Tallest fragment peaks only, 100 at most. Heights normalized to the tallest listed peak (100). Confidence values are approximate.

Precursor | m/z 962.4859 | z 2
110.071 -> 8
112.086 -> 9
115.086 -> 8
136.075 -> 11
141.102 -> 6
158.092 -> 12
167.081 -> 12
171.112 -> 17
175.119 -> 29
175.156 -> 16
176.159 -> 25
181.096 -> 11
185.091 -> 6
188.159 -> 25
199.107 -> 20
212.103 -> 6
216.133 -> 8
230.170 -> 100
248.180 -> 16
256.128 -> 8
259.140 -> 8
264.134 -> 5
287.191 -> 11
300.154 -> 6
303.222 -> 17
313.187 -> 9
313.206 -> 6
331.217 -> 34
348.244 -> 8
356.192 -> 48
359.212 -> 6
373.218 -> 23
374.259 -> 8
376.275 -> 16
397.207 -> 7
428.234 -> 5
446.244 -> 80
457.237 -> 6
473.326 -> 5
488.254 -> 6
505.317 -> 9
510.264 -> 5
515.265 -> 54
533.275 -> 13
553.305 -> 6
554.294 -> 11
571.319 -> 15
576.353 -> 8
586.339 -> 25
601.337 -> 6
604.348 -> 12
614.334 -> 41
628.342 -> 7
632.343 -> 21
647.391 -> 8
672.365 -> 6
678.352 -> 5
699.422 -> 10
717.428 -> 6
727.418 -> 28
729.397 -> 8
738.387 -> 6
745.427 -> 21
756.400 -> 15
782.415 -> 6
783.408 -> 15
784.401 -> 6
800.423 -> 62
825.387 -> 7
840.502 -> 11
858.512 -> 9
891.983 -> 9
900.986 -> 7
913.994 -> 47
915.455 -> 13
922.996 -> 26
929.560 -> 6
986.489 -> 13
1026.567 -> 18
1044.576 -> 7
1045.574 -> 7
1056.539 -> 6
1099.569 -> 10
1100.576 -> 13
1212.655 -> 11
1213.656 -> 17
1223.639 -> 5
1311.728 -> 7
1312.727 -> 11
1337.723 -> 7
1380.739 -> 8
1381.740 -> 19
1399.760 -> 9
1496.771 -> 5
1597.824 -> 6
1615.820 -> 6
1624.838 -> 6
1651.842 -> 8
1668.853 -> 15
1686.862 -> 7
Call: [+229.1629]-TDS[+79.9663]VIIADQTPTPTR (secure)
PTMs: a TMT 6/10/11-plex tag on the N-terminus and phosphorylation on S3; Mass error: +1.0 ppm
Matched peaks: imm(R-NH3) 112.086; y1-NH3 158.092; internal TP-CO 171.112; y1 175.119; internal TP-H2O 181.096; internal TP 199.107; whole tag 230.170; y2-NH3 259.140; internal IAD 300.154; a1 303.222; b1 331.217; y3-NH3 356.192; y3 373.218; internal TPTP 397.207; b2-H2O 428.234; b2 446.244; y4-NH3 457.237; b3-H3PO4 515.265; y5-H2O 553.305; y5-NH3 554.294; y5 571.319; b4-H3PO4 614.334; y6 672.365; b5-H3PO4 727.418; y7-H2O 782.415; y7 800.423; b5 825.387; b6-H3PO4 840.502; y8 915.455; y9 986.489; b8-H3PO4 1026.567; y10 1099.569; y10+i 1100.576; y11 1212.655; y11+i 1213.656; y12 1311.728; y12+i 1312.727; y13-H3PO4 1380.739

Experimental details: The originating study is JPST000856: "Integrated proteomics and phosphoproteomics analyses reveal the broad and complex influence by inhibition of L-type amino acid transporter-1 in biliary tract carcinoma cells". The origin of the sample is Homo sapiens. Sample conditions: strain: KKU-100; material: biliary tract cancer cells; extract: IMAC phosphopeptide enrichment. The digestion used trypsin. Instrument of acquisition: Q Exactive.